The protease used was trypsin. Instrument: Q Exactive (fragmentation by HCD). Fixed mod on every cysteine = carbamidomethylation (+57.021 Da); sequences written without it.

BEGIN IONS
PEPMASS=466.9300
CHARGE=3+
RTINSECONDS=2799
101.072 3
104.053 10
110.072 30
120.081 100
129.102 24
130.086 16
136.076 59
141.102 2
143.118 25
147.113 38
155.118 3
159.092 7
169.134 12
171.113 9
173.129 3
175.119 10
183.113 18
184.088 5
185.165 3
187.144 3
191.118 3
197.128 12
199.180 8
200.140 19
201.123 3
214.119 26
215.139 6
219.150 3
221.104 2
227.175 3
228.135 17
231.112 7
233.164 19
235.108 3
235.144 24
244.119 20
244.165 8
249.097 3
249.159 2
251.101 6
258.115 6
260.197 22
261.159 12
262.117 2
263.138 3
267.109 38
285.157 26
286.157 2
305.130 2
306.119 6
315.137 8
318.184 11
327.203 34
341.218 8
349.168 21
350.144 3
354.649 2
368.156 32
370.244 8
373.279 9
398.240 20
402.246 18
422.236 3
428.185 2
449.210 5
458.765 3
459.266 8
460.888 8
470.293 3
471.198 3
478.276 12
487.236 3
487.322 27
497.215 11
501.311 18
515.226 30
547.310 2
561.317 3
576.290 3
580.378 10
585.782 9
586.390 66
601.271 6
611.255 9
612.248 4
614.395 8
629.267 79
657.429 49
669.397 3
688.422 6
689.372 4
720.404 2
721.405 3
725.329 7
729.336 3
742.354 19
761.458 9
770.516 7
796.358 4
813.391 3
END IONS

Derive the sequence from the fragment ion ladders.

The precursor, m/z 466.9300 with charge state 3+, has neutral mass 1397.768 Da.

y ladder from the C-terminus, baseline water + proton = 19.018:
y1 147.113: +128.095 = K
y2 260.197: +113.084 = L/I
y3 373.279: +113.082 = L/I
y4 487.322: +114.043 = N
y5 586.390: +99.068 = V
y6 657.429: +71.039 = A
y7 770.516: +113.087 = L/I
Mass difference, last y ion to MH+: 628.26 = a gap, not read here

b ions read from the N-terminal end; the starting point is a proton (1.007):
b2 267.109: +266.102 = a gap (could be E + H, in either order)
b3 368.156: +101.047 = T
b4 515.226: +147.070 = F
b5 629.267: +114.041 = N
b6 742.354: +113.087 = L/I
b7 813.391: +71.037 = A

The steps fix [266.102]TFNLAVNLLK, where a mass stands for residues that they leave open. L is written for L/I.

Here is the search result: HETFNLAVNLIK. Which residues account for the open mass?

- HE: calculated 266.102, observed 266.102
The whole peptide comes to 1397.767 Da, against 1397.768 measured.

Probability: 99%
Fragment ions: 120.08 is imm F; 629.27 is b5; 586.39 is y5; 657.43 is y6; 147.11 is y1; 267.11 is b2; 327.20 is int VNL; 368.16 is b3; 110.07 is imm H; 515.23 is b4; 487.32 is y4; 214.12 is int VN; 285.16 is int AVN; 143.12 is int AV-CO; 129.10 is y1-H2O; 260.20 is y2; 398.24 is int NLAV; 200.14 is int NL-CO; 742.35 is b6; 228.14 is int NL; 130.09 is y1-NH3; 497.22 is b4-H2O; 171.11 is int AV; 373.28 is y3; 611.26 is b5-H2O; 341.22 is int NLI; 315.14 is b5++; 244.17 is y4++; 199.18 is int LI-CO; 725.33 is b6-NH3; 770.52 is y7; 601.27 is a5; 258.12 is b4++; 612.25 is b5-NH3; 796.36 is b7-NH3; 350.14 is b3-H2O; 470.29 is y4-NH3; 249.10 is b2-H2O; 227.18 is int LI; 813.39 is b7; 187.14 is y3++; 262.12 is int FN